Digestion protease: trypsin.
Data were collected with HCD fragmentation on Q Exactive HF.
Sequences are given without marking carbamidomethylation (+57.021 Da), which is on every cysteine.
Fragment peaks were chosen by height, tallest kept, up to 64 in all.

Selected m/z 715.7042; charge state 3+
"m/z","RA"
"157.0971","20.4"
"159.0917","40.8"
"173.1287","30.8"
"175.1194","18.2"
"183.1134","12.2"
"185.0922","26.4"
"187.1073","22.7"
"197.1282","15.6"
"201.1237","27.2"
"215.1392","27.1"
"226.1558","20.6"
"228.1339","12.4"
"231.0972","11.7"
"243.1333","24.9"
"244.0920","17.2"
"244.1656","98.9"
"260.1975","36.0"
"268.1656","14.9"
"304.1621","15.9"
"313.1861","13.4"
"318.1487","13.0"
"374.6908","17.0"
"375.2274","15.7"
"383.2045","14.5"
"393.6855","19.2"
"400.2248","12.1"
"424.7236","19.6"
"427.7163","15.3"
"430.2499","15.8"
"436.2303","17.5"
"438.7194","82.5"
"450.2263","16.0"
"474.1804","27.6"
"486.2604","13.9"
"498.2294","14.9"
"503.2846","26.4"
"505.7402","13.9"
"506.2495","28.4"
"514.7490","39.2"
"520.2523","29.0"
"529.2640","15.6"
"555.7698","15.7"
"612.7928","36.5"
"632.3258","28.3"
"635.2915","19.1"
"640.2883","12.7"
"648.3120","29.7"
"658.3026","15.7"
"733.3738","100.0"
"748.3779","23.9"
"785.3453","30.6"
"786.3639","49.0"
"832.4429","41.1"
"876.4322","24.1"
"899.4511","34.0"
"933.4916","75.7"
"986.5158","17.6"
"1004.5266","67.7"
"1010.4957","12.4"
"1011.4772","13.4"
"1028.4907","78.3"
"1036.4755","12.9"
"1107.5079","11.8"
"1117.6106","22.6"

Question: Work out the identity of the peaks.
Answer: a2 157.0971, int. TV-CO 173.1287, int. TV-H2O 183.1134, b2 185.0922, int. TV 201.1237, int. LE-CO 215.1392, int. TE 231.0972, int. LE 243.1333, int. QD 244.0920, y2 260.1975, int. PSK 313.1861, y3 375.2274, b7++ 393.6855, b8++ 450.2263, int. TEQD 474.1804, y4-NH3 486.2604, y4 503.2846, b9-H2O++ 505.7402, b9++ 514.7490, b5 529.2640, y5 632.3258, b6-H2O 640.2883, b6 658.3026, y6 733.3738, b7 786.3639, y7 832.4429, b8 899.4511, y8 933.4916, y9-H2O 986.5158, y9 1004.5266, b9 1028.4907, y10 1117.6106

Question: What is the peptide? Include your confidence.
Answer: SPSKEEQLEIATVTEQDLK
Match probability: 0.99

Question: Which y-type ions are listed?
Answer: y2, y3, y4, y5, y6, y7, y8, y9 and y10.